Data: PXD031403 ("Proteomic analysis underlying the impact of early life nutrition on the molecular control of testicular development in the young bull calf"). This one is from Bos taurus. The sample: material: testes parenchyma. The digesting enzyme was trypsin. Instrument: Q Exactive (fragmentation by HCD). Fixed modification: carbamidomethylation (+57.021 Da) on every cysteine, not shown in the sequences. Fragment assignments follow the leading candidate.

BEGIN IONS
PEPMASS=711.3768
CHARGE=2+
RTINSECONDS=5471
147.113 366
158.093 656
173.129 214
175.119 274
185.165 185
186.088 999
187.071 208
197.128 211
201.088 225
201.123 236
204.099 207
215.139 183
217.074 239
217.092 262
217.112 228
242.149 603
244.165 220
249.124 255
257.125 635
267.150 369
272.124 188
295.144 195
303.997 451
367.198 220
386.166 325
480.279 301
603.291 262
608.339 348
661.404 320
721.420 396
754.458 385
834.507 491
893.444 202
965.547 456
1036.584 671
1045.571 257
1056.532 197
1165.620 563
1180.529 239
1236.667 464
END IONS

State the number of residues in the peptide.
Number of residues: 13.

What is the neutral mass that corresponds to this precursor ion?
1420.739 Da; that is (m/z − 1.00728) times 2.

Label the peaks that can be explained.
y1+ = 147.113, y3+ = 367.198, y4+ = 480.279, y5+ = 608.339, y6+ = 721.420, y7+ = 834.507, y8+ = 965.547, y9+ = 1036.584, y10+ = 1165.620, y11+ = 1236.667, b2+ = 186.088, b3+ = 257.125, b4+ = 386.166, a2+ = 158.093, internal AE = 201.088, internal LQ = 242.149, internal AAE = 272.124

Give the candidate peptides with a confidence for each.
NAAEAMLLQLGYK, high

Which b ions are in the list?
b2, b3 and b4.

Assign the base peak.
The ion b2+ gives the peak at m/z 186.088; it corresponds to the first 2 residues (NA), charge 1+.

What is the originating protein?
Double-stranded RNA-binding protein Staufen homolog 2 (STAU2, A0A3Q1M011), residues 410 to 422.